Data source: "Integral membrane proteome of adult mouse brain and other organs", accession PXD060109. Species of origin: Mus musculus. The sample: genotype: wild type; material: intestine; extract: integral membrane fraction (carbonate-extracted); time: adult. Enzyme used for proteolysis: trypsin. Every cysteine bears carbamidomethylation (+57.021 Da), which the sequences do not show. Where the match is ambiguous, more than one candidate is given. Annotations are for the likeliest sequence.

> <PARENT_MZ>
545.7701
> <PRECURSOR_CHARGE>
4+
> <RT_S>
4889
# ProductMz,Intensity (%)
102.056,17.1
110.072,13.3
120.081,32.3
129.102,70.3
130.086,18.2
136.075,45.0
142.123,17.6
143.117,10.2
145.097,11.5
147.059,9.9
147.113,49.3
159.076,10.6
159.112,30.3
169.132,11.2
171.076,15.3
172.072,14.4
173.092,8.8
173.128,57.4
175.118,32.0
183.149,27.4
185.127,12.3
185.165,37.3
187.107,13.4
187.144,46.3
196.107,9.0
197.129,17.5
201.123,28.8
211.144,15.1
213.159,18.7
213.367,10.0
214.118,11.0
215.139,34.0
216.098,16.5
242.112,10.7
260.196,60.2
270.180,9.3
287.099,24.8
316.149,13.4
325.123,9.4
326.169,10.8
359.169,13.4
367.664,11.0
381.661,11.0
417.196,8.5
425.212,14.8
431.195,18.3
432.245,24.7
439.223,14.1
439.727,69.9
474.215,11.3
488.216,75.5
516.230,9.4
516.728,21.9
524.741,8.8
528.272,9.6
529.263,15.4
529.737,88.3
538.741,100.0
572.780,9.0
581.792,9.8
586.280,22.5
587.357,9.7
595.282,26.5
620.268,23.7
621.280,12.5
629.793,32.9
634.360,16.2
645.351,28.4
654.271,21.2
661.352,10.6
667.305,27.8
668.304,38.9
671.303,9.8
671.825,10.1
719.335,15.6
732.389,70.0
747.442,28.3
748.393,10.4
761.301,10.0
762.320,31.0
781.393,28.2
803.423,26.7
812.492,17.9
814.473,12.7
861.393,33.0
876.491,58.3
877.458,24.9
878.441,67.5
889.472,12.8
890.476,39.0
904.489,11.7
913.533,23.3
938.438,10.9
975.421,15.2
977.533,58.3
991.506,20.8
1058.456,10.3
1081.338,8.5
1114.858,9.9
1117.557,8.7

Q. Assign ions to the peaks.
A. y1 147.113 | y2 260.196 | y4 432.245 | y6 645.351 | y7 732.389 | y8 803.423 | y10 991.506 | b6++ 325.123 | b7 762.320 | b7++ 381.661 | b8 861.393 | b8++ 431.195 | b9 975.421 | b9++ 488.216 | b10++ 538.741 | b11++ 595.282 | y1-H2O 129.102 | y1-NH3 130.086 | y5-H2O 528.272 | y5-NH3 529.263 | b10-H2O 1058.456 | b10-H2O++ 529.737 | b11-H2O++ 586.280 | b12-H2O++ 629.793 | GLV internal 270.180 | NGD internal 287.099 | Imm-H 110.072

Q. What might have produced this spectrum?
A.
  SDDHHGLVNTLSTASVNGDLK - 99%
Another precursor seems to contribute: ITELM(ox)QVLK, charge 2, m/z 545.81; its peaks: b2 215.139 | y5 634.360 | y6 747.442 | y7 876.491 | y8 977.533